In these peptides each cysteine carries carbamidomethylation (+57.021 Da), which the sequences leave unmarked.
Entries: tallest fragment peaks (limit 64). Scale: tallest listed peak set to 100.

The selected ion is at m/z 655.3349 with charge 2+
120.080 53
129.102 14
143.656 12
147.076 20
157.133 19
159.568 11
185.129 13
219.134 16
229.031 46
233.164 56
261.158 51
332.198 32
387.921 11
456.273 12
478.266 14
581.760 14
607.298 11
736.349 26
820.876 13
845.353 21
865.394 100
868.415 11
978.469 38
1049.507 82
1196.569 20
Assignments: y4 478.27, y5 +E 607.30, y6 +E 736.35, y7 +E 865.39, y8 +I 978.47, y9 +A 1049.51, y10 +F 1196.57, b2 +LF 261.16, b3 +A 332.20, a2 233.16, internal AI-CO 157.13, internal AI 185.13, F immonium 120.08
Possible identities:
- LFAIEEETTTR: confident
Formula: C57H92N14O21; Monoisotopic mass: 1308.6561 Da; Share of listed intensity explained: 72%; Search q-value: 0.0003; Protein match: Serine/threonine-protein kinase TBK1 (TBK1, Q9UHD2); Measured neutral mass: 1308.655 Da; Order not shown by the fragments: T8-R11

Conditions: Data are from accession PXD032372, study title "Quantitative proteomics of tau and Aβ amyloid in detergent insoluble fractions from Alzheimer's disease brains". The biological source of the sample is Homo sapiens. The sample: material: frontal cortex; clinical group: Alzheimer's disease. Enzyme used for proteolysis: trypsin. The fragmentation method was HCD, and the measurements were made on Orbitrap Eclipse.